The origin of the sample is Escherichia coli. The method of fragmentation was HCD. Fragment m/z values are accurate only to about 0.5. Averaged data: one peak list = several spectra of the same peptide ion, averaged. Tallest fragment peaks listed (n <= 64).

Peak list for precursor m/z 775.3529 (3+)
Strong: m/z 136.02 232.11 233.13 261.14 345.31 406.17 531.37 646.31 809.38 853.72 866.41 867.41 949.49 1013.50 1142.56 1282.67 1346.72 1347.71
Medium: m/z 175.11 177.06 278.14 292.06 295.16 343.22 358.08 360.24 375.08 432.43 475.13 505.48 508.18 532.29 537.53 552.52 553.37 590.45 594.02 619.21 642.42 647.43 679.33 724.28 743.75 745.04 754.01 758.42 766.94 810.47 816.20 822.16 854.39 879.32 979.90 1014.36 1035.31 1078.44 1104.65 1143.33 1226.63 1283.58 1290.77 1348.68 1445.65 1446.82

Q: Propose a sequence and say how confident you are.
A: GGYQVNPYVGFEM(ox)GYDWLGR
Reliability: 0.99
Alternatives: -

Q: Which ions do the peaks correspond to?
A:
136.02: immonium Y
866.41: y7
531.37: y4
646.31: y5
867.41: y7 M+1
232.11: y2
1013.50: y8
1346.72: y11
809.38: y6
1142.56: y9
853.72: y14^2+
406.17: b4
345.31: y3
175.11: y1
1014.36: y8 M+1
278.14: b3
810.47: y6 M+1
758.42: b14^2+
619.21: b6
647.43: y5 M+1
879.32: b8
532.29: y4 M+1
1445.65: y12

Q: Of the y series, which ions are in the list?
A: y1, y2, y3, y4, y5, y6, y7, y8, y9, y11, y12 and y14.

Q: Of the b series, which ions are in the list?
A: b3, b4, b6, b8 and b14.

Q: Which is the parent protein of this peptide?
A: Outer membrane protein A (ompA, P0A910), residues 62 to 81.